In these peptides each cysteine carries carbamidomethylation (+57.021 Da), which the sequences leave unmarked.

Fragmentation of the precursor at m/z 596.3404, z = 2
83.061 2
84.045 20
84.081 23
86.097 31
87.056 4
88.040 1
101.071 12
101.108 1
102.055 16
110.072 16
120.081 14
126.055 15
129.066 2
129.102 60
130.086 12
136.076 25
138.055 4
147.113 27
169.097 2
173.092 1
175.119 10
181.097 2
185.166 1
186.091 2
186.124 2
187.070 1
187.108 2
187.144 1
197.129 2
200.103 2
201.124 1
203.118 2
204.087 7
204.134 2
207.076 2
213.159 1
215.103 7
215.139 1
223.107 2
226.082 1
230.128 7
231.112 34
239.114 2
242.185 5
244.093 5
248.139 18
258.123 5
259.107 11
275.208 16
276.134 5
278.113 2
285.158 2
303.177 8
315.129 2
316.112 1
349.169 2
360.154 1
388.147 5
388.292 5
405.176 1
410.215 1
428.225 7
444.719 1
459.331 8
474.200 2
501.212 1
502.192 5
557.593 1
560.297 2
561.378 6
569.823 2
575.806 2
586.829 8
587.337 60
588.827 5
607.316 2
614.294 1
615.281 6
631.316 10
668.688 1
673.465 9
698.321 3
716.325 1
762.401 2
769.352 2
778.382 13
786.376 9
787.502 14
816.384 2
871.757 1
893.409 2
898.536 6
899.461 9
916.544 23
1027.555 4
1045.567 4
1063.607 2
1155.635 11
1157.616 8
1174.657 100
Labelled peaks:
m/z 147.113: y1
m/z 275.208: y2
m/z 388.292: y3
m/z 459.331: y4
m/z 673.465: y6
m/z 787.502: y7
m/z 916.544: y8
m/z 1063.607: y9
m/z 276.134: b2
m/z 405.176: b3
m/z 1045.567: b9
m/z 129.102: y1-H2O
m/z 130.086: y1-NH3
m/z 898.536: y8-H2O
m/z 258.123: b2-H2O
m/z 259.107: b2-NH3
m/z 388.147: b3-NH3
m/z 501.212: b4-H2O
m/z 502.192: b4-NH3
m/z 614.294: b5-H2O
m/z 615.281: b5-NH3
m/z 716.325: b6-NH3
m/z 786.376: b7-H2O
m/z 899.461: b8-H2O
m/z 1027.555: b9-H2O
m/z 101.071: a1
m/z 248.139: a2
m/z 587.337: precursor-H2O++
m/z 84.045: E-H2O immonium
m/z 84.081: K-NH3 immonium
m/z 86.097: L/I immonium
m/z 87.056: N immonium
m/z 101.108: K immonium
m/z 102.055: E immonium
m/z 120.081: F immonium
Ranked matches: {"QFENLTALKK": "firm, 99%"}
Modifications: none
Chemical formula: C54H90N14O16
Cleavages seen: 8 of 9
Protein: RING-type E3 ubiquitin transferase (NEMVEDRAFT_v1g244505, A7SDG7)
Location: 517-526
Species: Nematostella vectensis

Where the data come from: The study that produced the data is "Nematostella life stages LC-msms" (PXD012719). The sample was prepared from Nematostella vectensis. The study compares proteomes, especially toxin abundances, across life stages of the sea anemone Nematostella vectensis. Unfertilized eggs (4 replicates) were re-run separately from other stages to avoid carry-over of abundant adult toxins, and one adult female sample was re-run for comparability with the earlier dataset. The protease here was trypsin. Which instrument? Q Exactive. Processing: isotope clusters collapsed and converted to charge 1; other peaks left as measured.